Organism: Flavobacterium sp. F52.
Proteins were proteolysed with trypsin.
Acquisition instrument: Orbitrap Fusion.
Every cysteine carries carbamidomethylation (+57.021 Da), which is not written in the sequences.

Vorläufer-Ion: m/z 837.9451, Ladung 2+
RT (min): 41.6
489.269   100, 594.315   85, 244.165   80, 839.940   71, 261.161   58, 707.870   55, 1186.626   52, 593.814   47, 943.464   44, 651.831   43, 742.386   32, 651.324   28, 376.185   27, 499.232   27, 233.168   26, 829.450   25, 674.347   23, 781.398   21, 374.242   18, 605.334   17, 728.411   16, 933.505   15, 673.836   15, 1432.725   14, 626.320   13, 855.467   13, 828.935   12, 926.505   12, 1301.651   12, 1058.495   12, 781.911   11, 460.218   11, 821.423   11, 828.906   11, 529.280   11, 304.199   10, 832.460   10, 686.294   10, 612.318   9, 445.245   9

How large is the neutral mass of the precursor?
1673.876 Da, which is the difference m/z − 1.00728 multiplied by 2.

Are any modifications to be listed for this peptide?
No modification to report.

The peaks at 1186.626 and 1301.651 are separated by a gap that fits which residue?
Peak-to-peak difference 115.025; matches aspartate (D), residue mass 115.027.

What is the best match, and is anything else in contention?
LFLDPYAIHFVDPK (0.99)

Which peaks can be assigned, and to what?
y2 = 244.165; y5 = 605.334; y6 = 742.386; y7 = 855.467; y8 = 926.505; y10 = 1186.626; y10++ = 593.814; y11 = 1301.651; y11++ = 651.324; y12++ = 707.870; y13++ = 781.398; b2 = 261.161; b3 = 374.242; b4 = 489.269; b8 = 933.505; precursor-H2O++ = 828.935; FLD internal = 376.185; PYAI internal = 445.245; HFVD internal = 499.232; y11++ isotope = 651.831

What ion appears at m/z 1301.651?
m/z 1301.651 is due to y11, that is, the last 11 residues (DPYAIHFVDPK), charge 1+.

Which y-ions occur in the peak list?
y2, y5, y6, y7, y8, y10, y11, y12 and y13.

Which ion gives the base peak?
The ion b4 gives the peak at m/z 489.269; it corresponds to the first 4 residues (LFLD), charge 1+.

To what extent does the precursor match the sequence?
Error in ppm: -3.6 (calculated m/z 837.9481).